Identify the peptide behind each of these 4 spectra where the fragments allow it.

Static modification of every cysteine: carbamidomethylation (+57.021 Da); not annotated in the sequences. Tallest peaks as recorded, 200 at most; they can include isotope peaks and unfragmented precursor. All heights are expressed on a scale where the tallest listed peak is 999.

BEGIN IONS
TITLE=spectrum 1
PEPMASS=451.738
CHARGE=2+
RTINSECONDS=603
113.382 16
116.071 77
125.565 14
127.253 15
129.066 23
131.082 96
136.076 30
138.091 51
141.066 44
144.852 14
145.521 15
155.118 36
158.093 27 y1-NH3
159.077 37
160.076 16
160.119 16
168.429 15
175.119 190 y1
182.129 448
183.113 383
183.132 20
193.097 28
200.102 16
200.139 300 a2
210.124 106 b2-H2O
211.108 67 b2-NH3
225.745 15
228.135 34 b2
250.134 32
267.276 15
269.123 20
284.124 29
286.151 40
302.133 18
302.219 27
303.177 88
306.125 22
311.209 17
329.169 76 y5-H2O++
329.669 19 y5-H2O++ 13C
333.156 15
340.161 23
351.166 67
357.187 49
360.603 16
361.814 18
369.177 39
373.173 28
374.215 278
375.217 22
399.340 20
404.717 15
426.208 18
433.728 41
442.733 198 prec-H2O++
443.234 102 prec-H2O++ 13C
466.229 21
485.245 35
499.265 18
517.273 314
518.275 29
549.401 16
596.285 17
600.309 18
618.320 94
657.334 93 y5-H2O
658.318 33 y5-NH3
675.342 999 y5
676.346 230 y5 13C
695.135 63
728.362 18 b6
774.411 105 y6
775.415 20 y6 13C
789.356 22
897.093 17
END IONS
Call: QVKE[+14.0157]NDR [0.55]; or QVKEND[+14.0157]R [0.25]

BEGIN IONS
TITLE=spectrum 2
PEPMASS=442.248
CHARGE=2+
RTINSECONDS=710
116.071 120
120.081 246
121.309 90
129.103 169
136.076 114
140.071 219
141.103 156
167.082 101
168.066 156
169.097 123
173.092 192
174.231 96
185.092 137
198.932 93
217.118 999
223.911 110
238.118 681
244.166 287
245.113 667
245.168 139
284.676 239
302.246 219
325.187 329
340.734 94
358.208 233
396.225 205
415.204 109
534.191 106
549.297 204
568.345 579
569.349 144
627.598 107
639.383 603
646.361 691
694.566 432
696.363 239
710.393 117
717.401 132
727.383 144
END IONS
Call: unknown

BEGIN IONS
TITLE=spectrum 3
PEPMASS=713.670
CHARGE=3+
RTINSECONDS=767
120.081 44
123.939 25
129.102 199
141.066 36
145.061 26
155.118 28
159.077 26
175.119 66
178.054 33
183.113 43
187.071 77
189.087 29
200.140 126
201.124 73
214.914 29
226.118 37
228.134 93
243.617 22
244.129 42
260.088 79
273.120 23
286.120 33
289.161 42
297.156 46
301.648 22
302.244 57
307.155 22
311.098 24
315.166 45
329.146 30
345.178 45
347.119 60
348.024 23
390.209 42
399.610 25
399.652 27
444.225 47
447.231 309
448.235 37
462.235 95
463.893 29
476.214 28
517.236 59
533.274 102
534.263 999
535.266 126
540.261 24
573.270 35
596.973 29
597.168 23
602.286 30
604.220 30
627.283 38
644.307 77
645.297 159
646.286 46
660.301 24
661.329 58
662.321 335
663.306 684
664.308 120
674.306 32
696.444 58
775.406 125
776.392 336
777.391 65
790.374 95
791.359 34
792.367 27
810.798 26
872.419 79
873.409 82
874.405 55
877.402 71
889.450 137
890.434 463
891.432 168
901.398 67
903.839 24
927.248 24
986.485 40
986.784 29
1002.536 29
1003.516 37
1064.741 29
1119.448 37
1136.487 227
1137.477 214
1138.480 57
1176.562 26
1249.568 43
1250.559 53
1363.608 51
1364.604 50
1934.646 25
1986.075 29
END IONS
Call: unassigned

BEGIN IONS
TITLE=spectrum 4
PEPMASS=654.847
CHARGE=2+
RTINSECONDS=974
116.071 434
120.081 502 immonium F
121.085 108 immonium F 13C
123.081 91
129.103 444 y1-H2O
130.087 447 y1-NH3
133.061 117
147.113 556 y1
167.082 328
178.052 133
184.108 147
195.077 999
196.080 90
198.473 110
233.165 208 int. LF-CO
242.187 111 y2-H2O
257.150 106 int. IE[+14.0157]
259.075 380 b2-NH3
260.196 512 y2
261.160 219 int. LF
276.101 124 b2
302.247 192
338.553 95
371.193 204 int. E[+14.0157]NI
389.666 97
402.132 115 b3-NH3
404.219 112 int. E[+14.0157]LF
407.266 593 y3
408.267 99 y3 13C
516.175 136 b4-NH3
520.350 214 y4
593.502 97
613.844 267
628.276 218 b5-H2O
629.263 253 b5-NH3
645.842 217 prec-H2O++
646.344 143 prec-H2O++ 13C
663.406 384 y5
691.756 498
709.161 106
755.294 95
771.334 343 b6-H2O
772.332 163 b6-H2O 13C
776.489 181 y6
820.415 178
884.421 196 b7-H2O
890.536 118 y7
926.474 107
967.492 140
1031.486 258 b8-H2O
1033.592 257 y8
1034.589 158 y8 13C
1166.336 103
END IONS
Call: QM[+15.9949]E[+14.0157]NIE[+14.0157]LFLK [0.90]
Intensity explained: 65%
Bond coverage: 8 of 9

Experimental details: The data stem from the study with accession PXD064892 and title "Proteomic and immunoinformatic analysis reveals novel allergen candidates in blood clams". The proteins underwent trypsin digestion. Measured on Orbitrap Exploris 240.